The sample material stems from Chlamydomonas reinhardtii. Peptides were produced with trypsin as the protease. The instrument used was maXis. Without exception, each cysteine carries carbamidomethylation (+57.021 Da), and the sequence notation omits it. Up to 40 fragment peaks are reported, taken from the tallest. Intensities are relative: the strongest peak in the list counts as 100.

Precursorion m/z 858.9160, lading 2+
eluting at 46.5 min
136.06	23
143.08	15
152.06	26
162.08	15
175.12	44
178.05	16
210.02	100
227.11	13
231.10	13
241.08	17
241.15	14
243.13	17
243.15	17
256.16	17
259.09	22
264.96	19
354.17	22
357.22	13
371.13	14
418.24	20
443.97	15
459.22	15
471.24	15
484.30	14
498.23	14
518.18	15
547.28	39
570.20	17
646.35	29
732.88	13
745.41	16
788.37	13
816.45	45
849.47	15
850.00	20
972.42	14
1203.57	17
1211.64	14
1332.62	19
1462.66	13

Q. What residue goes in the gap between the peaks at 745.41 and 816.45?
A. Spacing 71.04 -> alanine (A), residue mass 71.04.

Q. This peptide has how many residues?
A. 15 amino acid residues.

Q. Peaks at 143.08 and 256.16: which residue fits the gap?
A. gap=113.08; residue=leucine or isoleucine (L/I); residue mass=113.08

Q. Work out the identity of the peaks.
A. y1 +R (175.12) | y3 +KD (418.24) | y4 +E (547.28) | y5 +V (646.35) | y6 +V (745.41) | y7 +A (816.45) | y10 +EEE (1203.57) | y11 +E (1332.62) | b2 +AA (143.08) | b3 +L (256.16) | b9 (972.42)

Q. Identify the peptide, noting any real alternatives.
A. AALEEEEEAVVEKDR
Estimated confidence: confident

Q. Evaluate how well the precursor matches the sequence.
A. Since the calculated m/z is 858.9180, the error works out to -2.3 ppm.

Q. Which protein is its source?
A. Micro-fibrillar-associated protein 1 C-terminal domain-containing protein (CHLRE_05g232950v5, A0A2K3DRY1), residues 271 to 285.

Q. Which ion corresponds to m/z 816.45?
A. The annotation at m/z 816.45 is y7, which stands for the last 7 residues (AVVEKDR), charge 1+.